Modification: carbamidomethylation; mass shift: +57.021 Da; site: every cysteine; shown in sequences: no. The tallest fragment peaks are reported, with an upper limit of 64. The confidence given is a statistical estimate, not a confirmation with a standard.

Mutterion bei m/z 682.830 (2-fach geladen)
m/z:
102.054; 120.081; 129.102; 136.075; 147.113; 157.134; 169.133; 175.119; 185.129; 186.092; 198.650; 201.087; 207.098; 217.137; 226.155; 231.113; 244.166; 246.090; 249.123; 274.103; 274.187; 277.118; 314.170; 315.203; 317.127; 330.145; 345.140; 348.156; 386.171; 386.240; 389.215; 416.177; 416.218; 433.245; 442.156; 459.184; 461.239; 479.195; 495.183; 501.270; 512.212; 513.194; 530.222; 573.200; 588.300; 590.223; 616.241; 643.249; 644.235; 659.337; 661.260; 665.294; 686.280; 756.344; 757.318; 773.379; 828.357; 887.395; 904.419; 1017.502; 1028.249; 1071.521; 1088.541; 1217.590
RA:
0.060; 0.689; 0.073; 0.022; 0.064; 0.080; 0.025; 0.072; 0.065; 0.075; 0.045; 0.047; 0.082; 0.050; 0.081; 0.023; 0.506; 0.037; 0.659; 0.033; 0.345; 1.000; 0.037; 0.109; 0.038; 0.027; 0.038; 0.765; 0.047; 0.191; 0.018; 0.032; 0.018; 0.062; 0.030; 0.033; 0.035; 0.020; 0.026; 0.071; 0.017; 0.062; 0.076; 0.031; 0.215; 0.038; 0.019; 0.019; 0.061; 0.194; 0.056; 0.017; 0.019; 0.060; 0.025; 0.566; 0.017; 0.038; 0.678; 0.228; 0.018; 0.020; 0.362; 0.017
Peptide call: FEALMNASDAAPK
ID confidence: near certain
Other possibilities: n/a
Chemical formula: C59H93N15O20S | Intensity explained: 83% | Measured neutral mass: 1363.645 Da | Residues the ladder does not order: none
Annotated peaks: 102.054 E immonium, 120.081 F immonium, 129.102 y1-H2O, 147.113 y1, 157.134 int. AL-CO, 185.129 int. AL, 201.087 int. EA, 226.155 y2-H2O, 244.166 y2, 246.090 int. MN, 249.123 a2, 274.103 int. ASD, 277.118 b2, 314.170 int. EAL, 315.203 y3, 317.127 int. MNA, 330.145 b3-H2O, 345.140 int. ASDA, 348.156 b3, 386.240 y4, 433.245 a4, 461.239 b4, 501.270 y5, 588.300 y6, 659.337 y7, 773.379 y8, 887.395 y9-NH3, 904.419 y9, 1017.502 y10, 1071.521 y11-NH3, 1088.541 y11, 1217.590 y12

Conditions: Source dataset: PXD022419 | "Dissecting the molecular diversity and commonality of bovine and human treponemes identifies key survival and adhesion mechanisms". Sample conditions: organism: Treponema phagedenis; material: cell pellet. Proteins were proteolysed with trypsin. The spectra were recorded on Q Exactive.